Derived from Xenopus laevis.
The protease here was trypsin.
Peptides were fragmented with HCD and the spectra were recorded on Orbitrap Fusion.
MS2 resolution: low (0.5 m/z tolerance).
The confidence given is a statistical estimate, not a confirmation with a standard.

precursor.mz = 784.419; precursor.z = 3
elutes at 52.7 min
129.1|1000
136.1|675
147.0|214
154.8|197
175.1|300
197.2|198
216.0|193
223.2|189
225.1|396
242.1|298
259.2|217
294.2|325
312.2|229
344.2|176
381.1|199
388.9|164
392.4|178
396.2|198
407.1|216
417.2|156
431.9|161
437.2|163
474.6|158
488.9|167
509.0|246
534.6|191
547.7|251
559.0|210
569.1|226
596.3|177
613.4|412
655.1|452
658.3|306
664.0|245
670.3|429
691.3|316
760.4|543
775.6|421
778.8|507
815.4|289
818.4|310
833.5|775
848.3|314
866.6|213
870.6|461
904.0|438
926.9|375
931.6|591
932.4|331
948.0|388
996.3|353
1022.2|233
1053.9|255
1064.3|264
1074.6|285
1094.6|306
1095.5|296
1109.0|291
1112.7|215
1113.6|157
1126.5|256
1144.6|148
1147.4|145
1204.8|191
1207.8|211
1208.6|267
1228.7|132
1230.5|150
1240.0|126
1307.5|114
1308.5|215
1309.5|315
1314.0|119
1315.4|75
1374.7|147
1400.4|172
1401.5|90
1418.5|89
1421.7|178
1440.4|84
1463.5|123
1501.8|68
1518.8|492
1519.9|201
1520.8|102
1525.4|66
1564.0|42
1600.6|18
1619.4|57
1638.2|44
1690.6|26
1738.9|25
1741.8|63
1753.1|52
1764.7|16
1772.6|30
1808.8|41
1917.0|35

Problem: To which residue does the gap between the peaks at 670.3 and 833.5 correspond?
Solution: The match is tyrosine (Y): gap 163.2, residue mass 163.1.

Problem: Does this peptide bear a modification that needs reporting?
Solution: Nope.

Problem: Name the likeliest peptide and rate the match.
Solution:
1. HSQFIGYPITLYLEKEREK (confidence 99%)

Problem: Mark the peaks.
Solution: 129.1 y1-H2O, 136.1 Y immonium, 147.0 y1, 197.2 a2, 225.1 b2, 259.2 y2-NH3, 417.2 b7 2+, 437.2 y10 3+, 547.7 y8 2+, 596.3 b5-NH3, 613.4 b5, 655.1 y10 2+, 670.3 b6, 760.4 y12 2+, 778.8 precursor-H2O 3+, 815.4 b7-H2O, 818.4 y6, 833.5 b7, 926.9 y15 2+, 931.6 y7, 932.4 y7 M+1, 1064.3 y17 2+, 1094.6 y8, 1126.5 b10-H2O, 1144.6 b10, 1207.8 y9, 1421.7 y11, 1501.8 y12-NH3, 1518.8 y12, 1519.9 y12 M+1, 1738.9 y14

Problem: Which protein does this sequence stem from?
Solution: Heat shock cognate protein HSP 90-beta (hsp90ab1, Q6AZV1), residues 205 to 223; the same sequence is also encoded elsewhere (other genes: 4).

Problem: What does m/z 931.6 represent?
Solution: mz=931.6; ion=y7; description=the last 7 residues (LEKEREK), charge 1+

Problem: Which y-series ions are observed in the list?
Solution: y1, y6, y7, y8, y9, y10, y11, y12, y14, y15 and y17.

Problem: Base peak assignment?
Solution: The peak at m/z 129.1 is y1-H2O: the last residue (K), charge 1+ after loss of water.